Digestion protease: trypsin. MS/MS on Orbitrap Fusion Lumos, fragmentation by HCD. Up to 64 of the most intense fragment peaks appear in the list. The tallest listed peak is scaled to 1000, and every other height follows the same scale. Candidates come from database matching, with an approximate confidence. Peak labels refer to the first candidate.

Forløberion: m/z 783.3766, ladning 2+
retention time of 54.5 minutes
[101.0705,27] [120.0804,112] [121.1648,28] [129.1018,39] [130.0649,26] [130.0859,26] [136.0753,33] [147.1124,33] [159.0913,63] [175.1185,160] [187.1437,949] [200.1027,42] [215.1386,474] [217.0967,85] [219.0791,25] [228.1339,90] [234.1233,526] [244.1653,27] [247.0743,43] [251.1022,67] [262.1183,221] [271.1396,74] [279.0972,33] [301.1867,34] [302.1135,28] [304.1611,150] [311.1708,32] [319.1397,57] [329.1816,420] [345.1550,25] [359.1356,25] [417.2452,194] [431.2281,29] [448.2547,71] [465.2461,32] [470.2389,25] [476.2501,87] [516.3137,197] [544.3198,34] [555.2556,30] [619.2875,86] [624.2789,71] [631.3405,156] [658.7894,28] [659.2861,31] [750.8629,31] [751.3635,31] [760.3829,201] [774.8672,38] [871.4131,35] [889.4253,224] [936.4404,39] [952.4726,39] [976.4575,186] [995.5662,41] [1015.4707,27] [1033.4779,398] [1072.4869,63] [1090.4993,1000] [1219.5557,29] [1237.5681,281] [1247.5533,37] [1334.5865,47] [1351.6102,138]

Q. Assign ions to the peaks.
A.
ion	m/z
y1 +R	175.1185
y2 +E	304.1611
y3 +I	417.2452
y4 +V	516.3137
y5 +D	631.3405
y6 +E	760.3829
y7 +Q(deam)	889.4253
y8 +S	976.4575
y9 +G	1033.4779
y10 +G	1090.4993
y11 +F	1237.5681
y11 2+	619.2875
y12 +N	1351.6102
b2 +TL	215.1386
b3 +N	329.1816
b4 +F	476.2501
y7-H2O	871.4131
y9-H2O	1015.4707
y10-H2O	1072.4869
y11-H2O	1219.5557
y12-NH3	1334.5865
b3-H2O	311.1708
a2	187.1437
a3	301.1867
a4	448.2547
precursor-NH3 2+	774.8672
int(LN)	228.1339
int(NF-CO)	234.1233
int(NF)	262.1183
int(NFG)	319.1397
F immonium	120.0804

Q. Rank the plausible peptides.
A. TLNFGGSQ(deam)EDVIER [firm, 99%]

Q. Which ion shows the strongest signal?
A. m/z 1090.4993 is y10: the last 10 residues (GGSQEDVIER), charge 1+.